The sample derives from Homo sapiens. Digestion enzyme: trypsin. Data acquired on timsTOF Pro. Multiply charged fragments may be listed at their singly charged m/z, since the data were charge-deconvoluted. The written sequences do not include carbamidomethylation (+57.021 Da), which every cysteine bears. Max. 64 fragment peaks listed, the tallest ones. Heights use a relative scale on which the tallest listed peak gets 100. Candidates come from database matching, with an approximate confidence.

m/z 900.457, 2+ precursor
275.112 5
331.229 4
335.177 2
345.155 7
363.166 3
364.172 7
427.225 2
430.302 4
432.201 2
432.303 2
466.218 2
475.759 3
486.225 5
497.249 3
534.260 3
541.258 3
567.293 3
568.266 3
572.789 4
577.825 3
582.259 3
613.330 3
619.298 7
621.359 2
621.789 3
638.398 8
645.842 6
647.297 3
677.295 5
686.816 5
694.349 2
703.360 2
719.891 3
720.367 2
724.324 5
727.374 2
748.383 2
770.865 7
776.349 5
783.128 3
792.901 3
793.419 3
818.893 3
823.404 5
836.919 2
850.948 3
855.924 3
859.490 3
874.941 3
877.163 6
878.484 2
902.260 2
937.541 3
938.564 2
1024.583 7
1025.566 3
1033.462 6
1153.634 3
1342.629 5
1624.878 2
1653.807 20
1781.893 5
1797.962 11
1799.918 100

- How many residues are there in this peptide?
  Residue count: 16.

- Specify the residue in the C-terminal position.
  Lysine [K].

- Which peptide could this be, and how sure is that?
  TNFFHESGLEAHVALK (prob. 0.99)

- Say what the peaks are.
  331.229: y3; 430.302: y4; 638.398: y6; 937.541: y9; 1024.583: y10; 1153.634: y11; 645.842: y12(2+); 792.901: y14(2+); 363.166: b3; 647.297: b5; 776.349: b6; 1033.462: b9; 770.865: b14(2+); 1653.807: b15; 345.155: b3-18; 677.295: b12-17(2+); 818.893: b15-17(2+); 335.177: a3; 619.298: a5; 1799.918: p; 432.201: internal FFH

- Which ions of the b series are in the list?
  b3, b5, b6, b9, b14 and b15.

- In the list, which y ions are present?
  y3, y4, y6, y9, y10, y11, y12 and y14.